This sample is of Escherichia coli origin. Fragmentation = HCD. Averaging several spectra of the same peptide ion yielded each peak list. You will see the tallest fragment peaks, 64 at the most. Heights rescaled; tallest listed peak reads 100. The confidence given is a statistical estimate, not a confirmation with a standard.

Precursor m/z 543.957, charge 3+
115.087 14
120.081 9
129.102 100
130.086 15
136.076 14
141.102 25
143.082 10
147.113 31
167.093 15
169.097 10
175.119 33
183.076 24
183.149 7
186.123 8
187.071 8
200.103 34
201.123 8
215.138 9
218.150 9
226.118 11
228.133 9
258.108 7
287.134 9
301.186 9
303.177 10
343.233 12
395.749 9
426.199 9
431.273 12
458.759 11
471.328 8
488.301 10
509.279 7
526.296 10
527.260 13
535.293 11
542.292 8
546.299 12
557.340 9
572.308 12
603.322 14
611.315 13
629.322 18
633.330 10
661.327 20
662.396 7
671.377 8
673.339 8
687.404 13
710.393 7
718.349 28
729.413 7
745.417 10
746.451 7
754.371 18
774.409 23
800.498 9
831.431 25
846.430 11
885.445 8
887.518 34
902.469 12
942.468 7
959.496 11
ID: K(+57.02)VDAASVQLDDKQR (45%); (+57.02)-KVDAASVQLDDKQR (45%); KVD(+57.02)AASVQLDDKQR (5%)
Too few site-determining ions to place the modification firmly.
Matched peaks (first sequence): 175.119 (y1) | 258.108 (int. DAA) | 303.177 (y2) | 431.273 (y3) | 542.292 (b5) | 546.299 (y4) | 611.315 (b6-H2O) | 629.322 (b6) | 661.327 (y5) | 673.339 (y12++) | 774.409 (y6) | 885.445 (y7-NH3) | 902.469 (y7)